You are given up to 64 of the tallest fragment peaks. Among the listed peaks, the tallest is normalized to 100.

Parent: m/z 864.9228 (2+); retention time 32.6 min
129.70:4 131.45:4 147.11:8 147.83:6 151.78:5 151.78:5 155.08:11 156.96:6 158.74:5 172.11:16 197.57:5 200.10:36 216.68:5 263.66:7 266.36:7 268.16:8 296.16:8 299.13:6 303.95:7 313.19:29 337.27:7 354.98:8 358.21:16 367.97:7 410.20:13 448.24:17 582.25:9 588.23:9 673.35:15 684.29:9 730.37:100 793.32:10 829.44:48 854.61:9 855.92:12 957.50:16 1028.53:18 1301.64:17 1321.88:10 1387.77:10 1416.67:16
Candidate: QAIDGDTAQVGPQTAEK
Chance of being right: 0.99
Modifications: none
Elemental formula: C71H117N21O29
Monoisotopic mass: 1727.8326 Da
Precursor mass error: -0.9 ppm
Share of listed intensity explained: 71%
Backbone bonds with an ion: 10 of 16
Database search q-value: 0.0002
Protein match: Electron transfer flavoprotein subunit beta (THSYN_13015, A0A2K8U874)
Species: Candidatus Thiodictyon
Measured neutral mass: 1727.831 Da
Stretches of unproven order: Q1-A2, G5-T7, P12-Q13, T14-E16
Labelled peaks:
y1	147.11
y4	448.24
y6	673.35
y7	730.37
y8	829.44
y9	957.50
y10	1028.53
y13	1301.64
y14	1416.67
b2	200.10
b3	313.19
b3-NH3	296.16
b4-H2O	410.20
b6-H2O	582.25
b7-NH3	684.29
a2	172.11
prec-H2O^2	855.92
int GP	155.08

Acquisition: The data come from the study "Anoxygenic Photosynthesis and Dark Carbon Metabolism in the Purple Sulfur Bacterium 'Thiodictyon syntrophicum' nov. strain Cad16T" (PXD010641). The sample derives from Candidatus Thiodictyon syntrophicum str. Cad16. Sample details: strain: Cad16T; genome: GCA_002813775.1; material: cells from in situ dialysis bag culture; medium: autotrophic Pfennig's medium II; setting: Lake Cadagno chemocline, in situ. The digesting enzyme was trypsin. Which instrument and fragmentation? Q Exactive and HCD.